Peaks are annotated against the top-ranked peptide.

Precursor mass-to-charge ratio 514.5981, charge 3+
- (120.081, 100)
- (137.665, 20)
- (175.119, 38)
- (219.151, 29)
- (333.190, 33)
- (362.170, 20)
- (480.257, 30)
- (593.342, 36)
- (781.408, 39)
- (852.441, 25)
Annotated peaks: 175.119 y1, 333.190 y3, 480.257 y4, 593.342 y5, 781.408 y7, 852.441 y8, 362.170 b3, 219.151 a2, 120.081 immonium F
Interpretation: VFDTNLAGMLFSAR
P(correct): 99%
PTMs: none; Molecular formula: C69H108N18O20S; Monoisotopic mass: 1540.7708 Da; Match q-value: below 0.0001; Neutral mass: 1540.772 Da; Order not shown by the fragments: V1-D3, T4-L6, G8-M9, S12-A13

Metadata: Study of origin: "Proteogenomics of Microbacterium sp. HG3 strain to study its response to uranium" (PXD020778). Sample species: Microbacterium sp. Sample conditions: strain: HG3. Digestion of the proteins employed trypsin. Which instrument? Q Exactive HF.